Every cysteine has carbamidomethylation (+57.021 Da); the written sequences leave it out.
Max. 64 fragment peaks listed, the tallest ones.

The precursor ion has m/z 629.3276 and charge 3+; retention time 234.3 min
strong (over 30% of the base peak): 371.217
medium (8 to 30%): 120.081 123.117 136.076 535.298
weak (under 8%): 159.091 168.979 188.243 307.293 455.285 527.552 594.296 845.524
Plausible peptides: no confident match
Measured neutral mass: 1884.961 Da

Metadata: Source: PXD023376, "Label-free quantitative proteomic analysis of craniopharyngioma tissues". Sample: Homo sapiens. The sample: material: tumor tissue; clinical group: adamantinomatous craniopharyngioma. The digest was prepared with trypsin. The fragmentation method was HCD, and the measurements were made on Q Exactive Plus.